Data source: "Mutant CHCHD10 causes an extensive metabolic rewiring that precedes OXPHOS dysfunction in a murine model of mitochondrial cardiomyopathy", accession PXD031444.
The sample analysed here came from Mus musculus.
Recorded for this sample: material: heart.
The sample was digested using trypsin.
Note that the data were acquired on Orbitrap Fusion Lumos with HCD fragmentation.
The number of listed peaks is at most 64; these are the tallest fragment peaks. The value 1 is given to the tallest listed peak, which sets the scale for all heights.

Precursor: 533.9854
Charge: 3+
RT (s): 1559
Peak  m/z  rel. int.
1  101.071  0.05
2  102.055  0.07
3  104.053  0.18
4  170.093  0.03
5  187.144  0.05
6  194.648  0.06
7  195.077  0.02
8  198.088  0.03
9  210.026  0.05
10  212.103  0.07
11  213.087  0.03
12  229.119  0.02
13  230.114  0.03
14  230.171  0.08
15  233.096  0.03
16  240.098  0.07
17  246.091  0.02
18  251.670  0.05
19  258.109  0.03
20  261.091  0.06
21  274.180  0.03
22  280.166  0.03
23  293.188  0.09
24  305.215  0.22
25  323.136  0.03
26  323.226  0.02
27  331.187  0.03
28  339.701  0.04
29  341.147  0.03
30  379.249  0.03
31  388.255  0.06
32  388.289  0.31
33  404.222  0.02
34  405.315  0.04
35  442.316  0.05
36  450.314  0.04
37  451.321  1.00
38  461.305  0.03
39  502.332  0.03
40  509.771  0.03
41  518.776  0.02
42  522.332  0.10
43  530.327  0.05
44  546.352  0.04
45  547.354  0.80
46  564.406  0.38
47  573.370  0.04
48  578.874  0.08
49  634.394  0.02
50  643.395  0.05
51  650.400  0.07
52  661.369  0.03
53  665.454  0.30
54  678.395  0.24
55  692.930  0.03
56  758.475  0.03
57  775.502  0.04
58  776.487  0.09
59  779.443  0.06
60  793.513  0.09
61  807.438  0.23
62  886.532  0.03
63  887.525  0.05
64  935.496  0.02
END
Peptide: K[TMTpro]NMEQTIK[TMTpro] (75%); or [TMTpro]-KNMEQTIK[TMTpro] (10%); or other (15%)
Too few site-determining ions to place the modification firmly.
Assigned peaks, taking the likeliest candidate: 451.321 (y1), 547.354 (b2), 564.406 (y2), 665.454 (y3), 678.395 (b3), 807.438 (b4), 305.215 (whole tag), 104.053 (M immonium), 793.513 (y4), 776.487 (y4-NH3), 102.055 (E immonium), 212.103 (int QT-H2O), 240.098 (int EQ-H2O), 650.400 (a3), 261.091 (int ME), 779.443 (a4), 388.255 (y4-H2O 2+), 101.071 (Q immonium), 530.327 (b2-NH3), 775.502 (y4-H2O), 339.701 (b3 2+), 405.315 (a1), 274.180 (b2 2+), 509.771 (b6-H2O 2+), 331.187 (b3-NH3 2+), 233.096 (int ME-CO), 258.109 (int EQ), 661.369 (b3-NH3), 230.114 (int QT), 935.496 (b5), 404.222 (b4 2+), 518.776 (b6 2+), 246.091 (int NM)